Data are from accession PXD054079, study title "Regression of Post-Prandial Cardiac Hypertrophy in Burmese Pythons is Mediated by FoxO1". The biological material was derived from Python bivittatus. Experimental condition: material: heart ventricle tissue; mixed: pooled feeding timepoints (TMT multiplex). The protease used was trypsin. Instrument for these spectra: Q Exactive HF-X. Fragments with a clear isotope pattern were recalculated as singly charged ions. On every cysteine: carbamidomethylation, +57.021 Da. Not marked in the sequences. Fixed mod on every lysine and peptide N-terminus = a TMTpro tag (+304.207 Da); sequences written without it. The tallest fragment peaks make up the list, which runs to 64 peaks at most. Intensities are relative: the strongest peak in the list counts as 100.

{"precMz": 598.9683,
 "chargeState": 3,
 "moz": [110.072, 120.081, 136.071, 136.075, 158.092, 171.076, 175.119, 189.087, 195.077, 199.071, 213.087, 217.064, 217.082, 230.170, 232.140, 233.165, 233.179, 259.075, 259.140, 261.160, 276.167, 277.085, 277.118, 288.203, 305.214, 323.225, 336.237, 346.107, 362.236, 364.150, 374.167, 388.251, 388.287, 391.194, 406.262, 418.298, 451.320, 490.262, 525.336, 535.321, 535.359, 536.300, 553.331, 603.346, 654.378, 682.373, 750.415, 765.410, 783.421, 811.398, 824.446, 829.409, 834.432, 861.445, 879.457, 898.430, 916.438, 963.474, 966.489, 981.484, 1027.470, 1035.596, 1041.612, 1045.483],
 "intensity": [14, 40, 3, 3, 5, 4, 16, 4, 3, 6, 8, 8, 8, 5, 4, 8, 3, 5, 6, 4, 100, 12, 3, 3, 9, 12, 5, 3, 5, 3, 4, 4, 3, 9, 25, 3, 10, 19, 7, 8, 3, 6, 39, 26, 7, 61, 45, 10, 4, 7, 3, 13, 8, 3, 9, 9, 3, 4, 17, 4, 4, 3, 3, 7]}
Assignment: TFEM(+15.99)SEFIVDTR
ID confidence: 0.99
Formula: C73[13C]7H124N16[15N]2O26S; Bond coverage: 11 of 11; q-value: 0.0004; Protein's organism: Python bivittatus; Order not shown by the fragments: none
Peaks accounted for:
175.119  y1
276.167  y2
391.194  y3
490.262  y4
603.346  y5
750.415  y6
879.457  y7
966.489  y8
406.262  b1
553.331  b2
682.373  b3
829.409  b4
916.438  b5
1045.483  b6
158.092  y1-NH3
259.140  y2-NH3
374.167  y3-NH3
861.445  y7-H2O
535.321  b2-H2O
765.410  b4-CH4SO
811.398  b4-H2O
898.430  b5-H2O
981.484  b6-CH4SO
1027.470  b6-H2O
525.336  a2
654.378  a3
189.087  int SE-CO
199.071  int SE-H2O
217.082  int SE
233.165  int FI-CO
259.075  int EM(+15.99)-H2O
261.160  int FI
277.085  int EM(+15.99)
277.118  int FE
364.150  int SEF
120.081  imm F
305.214  whole tag